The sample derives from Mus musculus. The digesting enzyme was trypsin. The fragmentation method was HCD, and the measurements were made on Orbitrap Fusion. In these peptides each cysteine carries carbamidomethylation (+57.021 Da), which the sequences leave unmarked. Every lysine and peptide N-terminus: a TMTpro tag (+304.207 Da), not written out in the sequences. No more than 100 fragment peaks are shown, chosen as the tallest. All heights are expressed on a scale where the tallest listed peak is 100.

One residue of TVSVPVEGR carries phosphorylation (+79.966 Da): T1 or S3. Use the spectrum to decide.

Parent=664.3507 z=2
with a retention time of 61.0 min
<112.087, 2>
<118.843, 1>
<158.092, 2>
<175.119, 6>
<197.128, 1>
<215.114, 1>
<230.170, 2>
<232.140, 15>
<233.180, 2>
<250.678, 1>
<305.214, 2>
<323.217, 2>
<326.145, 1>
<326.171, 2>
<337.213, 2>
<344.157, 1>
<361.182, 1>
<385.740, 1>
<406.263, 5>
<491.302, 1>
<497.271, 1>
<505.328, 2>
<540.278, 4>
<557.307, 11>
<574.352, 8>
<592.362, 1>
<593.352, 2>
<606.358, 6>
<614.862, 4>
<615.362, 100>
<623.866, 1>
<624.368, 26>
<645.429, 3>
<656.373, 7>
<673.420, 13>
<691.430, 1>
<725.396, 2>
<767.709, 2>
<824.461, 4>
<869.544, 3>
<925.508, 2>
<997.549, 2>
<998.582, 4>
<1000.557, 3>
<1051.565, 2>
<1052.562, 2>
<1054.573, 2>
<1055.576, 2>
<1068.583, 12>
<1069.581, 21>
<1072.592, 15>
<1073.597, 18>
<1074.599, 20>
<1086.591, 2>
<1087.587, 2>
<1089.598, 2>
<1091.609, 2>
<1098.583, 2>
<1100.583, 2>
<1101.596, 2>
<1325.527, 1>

The answer is S3, corresponding to TVS(+79.97)VPVEGR. S3 accounts for b1 at 406.263 and b2 at 505.328, which T1 cannot do.

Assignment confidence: almost certain, 99%
Annotated peaks:
112.087 imm(R-NH3)
158.092 y1-NH3
175.119 y1
197.128 int VP
215.114 y2-NH3
232.140 y2
305.214 tag ion
326.171 int PVE
344.157 y3-NH3
361.182 y3
406.263 b1
505.328 b2
540.278 y5-NH3
557.307 y5
574.352 b3-H3PO4
615.362 precursor-H3PO4++
656.373 y6
673.420 b4-H3PO4
725.396 y7-H3PO4
824.461 y8-H3PO4
869.544 b6-H3PO4
998.582 b7-H3PO4